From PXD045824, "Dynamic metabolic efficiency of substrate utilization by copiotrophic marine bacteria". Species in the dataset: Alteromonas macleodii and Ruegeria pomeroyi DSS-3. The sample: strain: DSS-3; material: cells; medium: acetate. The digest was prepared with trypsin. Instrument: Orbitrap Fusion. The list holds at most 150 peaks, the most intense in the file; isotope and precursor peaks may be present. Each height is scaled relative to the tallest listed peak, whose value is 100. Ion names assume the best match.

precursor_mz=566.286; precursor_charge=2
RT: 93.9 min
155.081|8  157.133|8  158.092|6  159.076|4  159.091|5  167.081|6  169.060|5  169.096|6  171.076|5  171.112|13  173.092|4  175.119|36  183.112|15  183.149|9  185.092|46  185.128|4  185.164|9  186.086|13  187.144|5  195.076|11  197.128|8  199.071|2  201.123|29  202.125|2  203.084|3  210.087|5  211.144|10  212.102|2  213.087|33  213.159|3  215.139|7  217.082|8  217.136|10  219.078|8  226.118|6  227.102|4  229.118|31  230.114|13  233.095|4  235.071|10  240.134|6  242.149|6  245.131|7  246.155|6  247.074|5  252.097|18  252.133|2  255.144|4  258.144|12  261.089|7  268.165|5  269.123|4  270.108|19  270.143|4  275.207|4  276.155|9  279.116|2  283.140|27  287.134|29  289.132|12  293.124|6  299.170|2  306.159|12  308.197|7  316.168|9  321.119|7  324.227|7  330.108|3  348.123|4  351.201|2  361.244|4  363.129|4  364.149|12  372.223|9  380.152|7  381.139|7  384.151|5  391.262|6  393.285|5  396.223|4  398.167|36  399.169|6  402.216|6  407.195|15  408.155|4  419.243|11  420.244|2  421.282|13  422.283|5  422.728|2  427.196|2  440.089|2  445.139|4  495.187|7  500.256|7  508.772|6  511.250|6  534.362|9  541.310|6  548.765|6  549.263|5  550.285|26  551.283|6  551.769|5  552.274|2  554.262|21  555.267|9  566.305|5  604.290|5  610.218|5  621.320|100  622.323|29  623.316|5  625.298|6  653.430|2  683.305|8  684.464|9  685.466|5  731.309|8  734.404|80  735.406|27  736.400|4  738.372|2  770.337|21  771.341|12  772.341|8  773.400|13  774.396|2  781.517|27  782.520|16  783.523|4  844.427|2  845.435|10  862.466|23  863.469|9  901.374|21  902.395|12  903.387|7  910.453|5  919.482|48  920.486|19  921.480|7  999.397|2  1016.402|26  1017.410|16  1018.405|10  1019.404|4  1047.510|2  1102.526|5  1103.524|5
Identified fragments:
| m/z | ion |
|---|---|
| 175.119 | y(1)+ |
| 306.159 | y(2)+ |
| 419.243 | y(3)+ |
| 550.285 | y(4)+ |
| 621.320 | y(5)+ |
| 734.404 | y(6)+ |
| 862.466 | y(7)+ |
| 919.482 | y(8)+ |
| 508.772 | y(9)++ |
| 213.087 | b(2)+ |
| 270.108 | b(3)+ |
| 398.167 | b(4)+ |
| 511.250 | b(5)+ |
| 158.092 | y(1)-NH3+ |
| 289.132 | y(2)-NH3+ |
| 402.216 | y(3)-NH3+ |
| 604.290 | y(5)-NH3+ |
| 845.435 | y(7)-NH3+ |
| 500.256 | y(9)-NH3++ |
| 195.076 | b(2)-H2O+ |
| 252.097 | b(3)-H2O+ |
| 380.152 | b(4)-H2O+ |
| 381.139 | b(4)-NH3+ |
| 185.092 | a(2)+ |
| 155.081 | int PG |
| 157.133 | int IA-CO |
| 185.128 | int IA |
| 186.086 | int GQ |
| 203.084 | int AM |
| 217.136 | int ML-CO |
| 242.149 | int QI |
| 245.131 | int ML |
| 283.140 | int PGQ |
| 299.170 | int GQI |
| 316.168 | int IAM |
| 396.223 | int PGQI |
| 399.169 | b(4)+ iso1 |
| 420.244 | y(3)+ iso1 |
| 622.323 | y(5)+ iso1 |
| 735.406 | y(6)+ iso1 |
| 863.469 | y(7)+ iso1 |
| 920.486 | y(8)+ iso1 |
Likeliest peptide: DPGQIAMLMR (very high, 99%)
Modified residues: none
Elemental formula: C47H82N14O14S2
Monoisotopic mass: 1130.5576 Da
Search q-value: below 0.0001
Protein match: 3-hydroxybutyrate dehydrogenase, putative (SPO1015, Q5LUN8)
Observed mass: 1130.557 Da
Likely interfering peptide: IDMSEFMEK (2+, m/z 565.25): b(2)+ 229.118, y(2)+ 276.155, y(3)+ 407.195, y(4)+ 554.262, y(5)+ 683.305, y(6)+ 770.337, y(7)+ 901.374, y(8)+ 1016.402